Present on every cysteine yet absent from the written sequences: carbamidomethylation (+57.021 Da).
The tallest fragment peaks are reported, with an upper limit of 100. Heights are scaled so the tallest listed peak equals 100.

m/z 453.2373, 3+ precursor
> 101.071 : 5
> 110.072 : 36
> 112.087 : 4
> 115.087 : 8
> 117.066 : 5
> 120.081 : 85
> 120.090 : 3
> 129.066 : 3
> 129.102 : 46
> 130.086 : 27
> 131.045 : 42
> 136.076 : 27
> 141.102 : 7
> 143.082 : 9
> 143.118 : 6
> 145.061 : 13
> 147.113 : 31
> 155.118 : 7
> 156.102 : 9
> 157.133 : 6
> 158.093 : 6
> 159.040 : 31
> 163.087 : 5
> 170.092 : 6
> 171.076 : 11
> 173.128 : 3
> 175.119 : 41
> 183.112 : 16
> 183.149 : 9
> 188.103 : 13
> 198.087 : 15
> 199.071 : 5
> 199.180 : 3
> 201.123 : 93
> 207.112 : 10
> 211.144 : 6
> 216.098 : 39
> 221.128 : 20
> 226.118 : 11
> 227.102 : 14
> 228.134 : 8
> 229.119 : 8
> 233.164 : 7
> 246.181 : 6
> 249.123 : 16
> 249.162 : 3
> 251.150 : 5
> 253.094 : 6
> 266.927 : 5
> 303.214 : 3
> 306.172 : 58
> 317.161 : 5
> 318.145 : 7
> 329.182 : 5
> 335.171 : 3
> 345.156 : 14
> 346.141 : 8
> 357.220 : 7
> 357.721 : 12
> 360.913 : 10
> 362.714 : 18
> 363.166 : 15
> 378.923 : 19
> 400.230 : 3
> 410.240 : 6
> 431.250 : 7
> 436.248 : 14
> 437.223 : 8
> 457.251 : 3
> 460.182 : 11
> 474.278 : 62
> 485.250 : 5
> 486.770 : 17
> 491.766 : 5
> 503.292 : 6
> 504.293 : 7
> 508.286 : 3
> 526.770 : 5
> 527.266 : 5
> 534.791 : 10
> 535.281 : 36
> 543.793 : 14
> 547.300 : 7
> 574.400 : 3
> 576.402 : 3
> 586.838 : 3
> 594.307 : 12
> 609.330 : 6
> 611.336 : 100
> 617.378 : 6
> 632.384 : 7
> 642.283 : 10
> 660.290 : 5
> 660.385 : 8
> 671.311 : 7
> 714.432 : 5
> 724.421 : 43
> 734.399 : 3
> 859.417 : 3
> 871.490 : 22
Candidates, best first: {"(carb)-DINTFIHGNKR": 0.99}
PTMs: carbamylation on the N-terminus; Formula: C58H92N20O18; Mass error: +0.2 ppm; Matched intensity: 56%; Species: Homo sapiens; Order not shown by the fragments: G8-N9
Annotation: 110.07: imm H; 112.09: imm R-NH3; 120.08: imm F; 131.05: a1; 158.09: y1-NH3; 159.04: b1; 175.12: y1; 188.10: internal NT-CO; 198.09: internal NT-H2O; 216.10: internal NT; 221.13: internal TF-CO; 228.13: internal IN; 249.12: internal TF; 251.15: internal IH; 303.21: y2; 306.17: y5++; 329.18: internal INT; 345.16: internal NTF-H2O; 362.71: y6++; 363.17: internal NTF; 400.23: y3-NH3; 436.25: y7++; 437.22: internal HGNK; 457.25: y4-NH3; 474.28: y4; 486.77: y8++; 534.79: y9-H2O++; 535.28: y9-NH3++; 543.79: y9++; 594.31: y5-NH3; 611.34: y5; 724.42: y6; 871.49: y7

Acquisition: Organism(s): Homo sapiens. Conditions of this sample: material: lung tissue; clinical group: lung squamous cell carcinoma tumor; method: label-free LC-MS/MS, Q Exactive, basic reversed-phase fractionation; fraction: bRPLC fraction 09. Digestion protease: trypsin. The spectra were recorded with HCD fragmentation.